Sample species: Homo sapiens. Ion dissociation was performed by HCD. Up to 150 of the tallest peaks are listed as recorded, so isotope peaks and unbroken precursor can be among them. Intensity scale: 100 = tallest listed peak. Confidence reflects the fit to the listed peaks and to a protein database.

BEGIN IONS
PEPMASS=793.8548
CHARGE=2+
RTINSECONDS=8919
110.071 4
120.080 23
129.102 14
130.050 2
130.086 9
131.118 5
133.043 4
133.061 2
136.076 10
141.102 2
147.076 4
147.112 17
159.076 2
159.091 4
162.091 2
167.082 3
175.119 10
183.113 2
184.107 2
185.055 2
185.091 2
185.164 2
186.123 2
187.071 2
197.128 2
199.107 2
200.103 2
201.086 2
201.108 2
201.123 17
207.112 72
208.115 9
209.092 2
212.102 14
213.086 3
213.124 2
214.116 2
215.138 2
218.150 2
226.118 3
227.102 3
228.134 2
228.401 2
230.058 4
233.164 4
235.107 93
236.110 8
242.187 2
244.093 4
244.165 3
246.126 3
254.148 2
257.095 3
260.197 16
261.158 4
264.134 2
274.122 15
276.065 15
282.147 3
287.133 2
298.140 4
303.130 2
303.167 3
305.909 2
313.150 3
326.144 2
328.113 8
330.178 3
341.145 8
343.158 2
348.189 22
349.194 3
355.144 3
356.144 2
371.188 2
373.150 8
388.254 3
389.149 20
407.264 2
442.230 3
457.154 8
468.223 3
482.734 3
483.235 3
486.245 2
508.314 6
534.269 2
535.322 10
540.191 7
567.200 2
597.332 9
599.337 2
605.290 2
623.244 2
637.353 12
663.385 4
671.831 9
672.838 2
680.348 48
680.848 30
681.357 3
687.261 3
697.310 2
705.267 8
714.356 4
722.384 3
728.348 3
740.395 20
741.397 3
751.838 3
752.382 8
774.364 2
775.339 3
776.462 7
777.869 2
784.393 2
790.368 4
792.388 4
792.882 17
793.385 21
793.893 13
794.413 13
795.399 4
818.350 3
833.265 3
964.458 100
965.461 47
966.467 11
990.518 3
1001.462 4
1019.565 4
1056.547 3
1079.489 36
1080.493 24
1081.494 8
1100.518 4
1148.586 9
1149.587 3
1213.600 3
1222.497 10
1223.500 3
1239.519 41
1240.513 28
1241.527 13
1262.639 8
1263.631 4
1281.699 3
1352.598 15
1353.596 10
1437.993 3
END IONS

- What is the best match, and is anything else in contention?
  SFIC[+57.0215]DPDDETFIK
Reliability: 99%
Also possible: none in contention

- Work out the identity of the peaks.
  147.112 y1, 260.197 y2, 407.264 y3, 508.314 y4, 637.353 y5, 752.382 y6, 964.458 y8, 482.734 y8++, 1079.489 y9, 1239.519 y10, 1352.598 y11, 235.107 b2, 348.189 b3, 623.244 b5, 129.102 y1-H2O, 130.086 y1-NH3, 242.187 y2-H2O, 1222.497 y10-NH3, 330.178 b3-H2O, 207.112 a2, 185.091 internal DP-CO, 213.086 internal DP, 233.164 internal FI-CO, 246.126 internal IC[+57.0215]-CO, 261.158 internal FI, 274.122 internal IC[+57.0215], 276.065 internal C[+57.0215]D, 328.113 internal DPD, 389.149 internal IC[+57.0215]D, 457.154 internal PDDE, 705.267 internal PDDETF, 120.080 imm F, 133.043 imm C(cam), 208.115 a2 isotope, 236.110 b2 isotope, 349.194 b3 isotope, 483.235 y8++ isotope, 965.461 y8 isotope, 966.467 y8 2nd isotope, 1080.493 y9 isotope, 1081.494 y9 2nd isotope, 1223.500 y10-NH3 isotope, 1240.513 y10 isotope, 1353.596 y11 isotope

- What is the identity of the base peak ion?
  The annotation at m/z 964.458 is y8, which stands for the last 8 residues (PDDETFIK), charge 1+.